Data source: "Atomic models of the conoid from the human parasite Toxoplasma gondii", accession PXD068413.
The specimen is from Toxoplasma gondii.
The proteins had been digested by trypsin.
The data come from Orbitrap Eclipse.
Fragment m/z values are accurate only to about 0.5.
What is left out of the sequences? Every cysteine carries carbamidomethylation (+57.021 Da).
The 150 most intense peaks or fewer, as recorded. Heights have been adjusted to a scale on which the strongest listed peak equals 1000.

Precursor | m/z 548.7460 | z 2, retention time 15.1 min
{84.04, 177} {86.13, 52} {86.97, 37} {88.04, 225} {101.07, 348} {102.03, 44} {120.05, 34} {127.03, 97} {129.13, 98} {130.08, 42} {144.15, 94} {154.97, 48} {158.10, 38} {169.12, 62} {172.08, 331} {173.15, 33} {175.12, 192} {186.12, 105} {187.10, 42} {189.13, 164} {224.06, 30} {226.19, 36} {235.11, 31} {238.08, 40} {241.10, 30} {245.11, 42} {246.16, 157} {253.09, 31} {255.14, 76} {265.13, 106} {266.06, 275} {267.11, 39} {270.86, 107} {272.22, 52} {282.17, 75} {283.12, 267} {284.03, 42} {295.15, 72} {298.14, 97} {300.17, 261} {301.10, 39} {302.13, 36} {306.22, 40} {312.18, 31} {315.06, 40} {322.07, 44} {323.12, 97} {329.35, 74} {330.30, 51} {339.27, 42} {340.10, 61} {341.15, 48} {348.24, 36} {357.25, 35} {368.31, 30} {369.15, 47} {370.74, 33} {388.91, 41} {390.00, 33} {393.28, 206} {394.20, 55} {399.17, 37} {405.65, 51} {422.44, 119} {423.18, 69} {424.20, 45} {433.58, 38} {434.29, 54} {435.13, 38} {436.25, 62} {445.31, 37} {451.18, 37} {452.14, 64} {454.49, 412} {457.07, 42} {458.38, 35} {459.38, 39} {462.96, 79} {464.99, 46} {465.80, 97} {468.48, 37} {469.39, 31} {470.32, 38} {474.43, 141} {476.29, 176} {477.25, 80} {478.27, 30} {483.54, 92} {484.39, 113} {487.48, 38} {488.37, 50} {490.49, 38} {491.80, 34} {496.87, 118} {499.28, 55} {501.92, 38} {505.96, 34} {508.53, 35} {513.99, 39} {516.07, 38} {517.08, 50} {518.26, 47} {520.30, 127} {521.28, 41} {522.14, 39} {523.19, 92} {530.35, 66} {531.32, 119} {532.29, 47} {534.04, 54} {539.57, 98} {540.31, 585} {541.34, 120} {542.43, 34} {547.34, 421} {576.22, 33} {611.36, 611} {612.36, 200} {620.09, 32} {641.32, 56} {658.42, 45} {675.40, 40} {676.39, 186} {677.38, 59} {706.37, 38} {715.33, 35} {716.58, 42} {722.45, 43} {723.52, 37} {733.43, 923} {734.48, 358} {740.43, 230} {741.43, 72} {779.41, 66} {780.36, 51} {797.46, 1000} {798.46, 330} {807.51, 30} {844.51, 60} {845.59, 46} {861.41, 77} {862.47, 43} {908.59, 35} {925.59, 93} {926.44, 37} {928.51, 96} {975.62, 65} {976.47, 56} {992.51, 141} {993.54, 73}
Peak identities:
120.05  immonium F
144.15  a2
158.10  y1-NH3
172.08  b2
175.12  y1
246.16  y2
272.22  a3
282.17  b3-H2O
283.12  b3-NH3
300.17  b3
339.27  b4-H2O
357.25  b4
393.28  y3
394.20  y3 13C
523.19  y4-NH3
611.36  y5
612.36  y5 13C
676.39  a7
740.43  y6
741.43  y6 13C
779.41  y7-H2O
797.46  y7
798.46  y7 13C
925.59  y8
926.44  y8 13C
Best hit: NGQGEAFM[Oxidation]AR
Confidence: very strong
Other possibilities: n/a
Mods: oxidation on M8; Chemical formula: C44H69N15O16S; Theoretical neutral mass: 1095.4767 Da; Precursor error: +0.6 ppm; Backbone bonds with an ion: 7 of 9; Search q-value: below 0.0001; Protein's organism: Toxoplasma gondii; Residues whose order the peaks leave open: N1-G2, A6-F7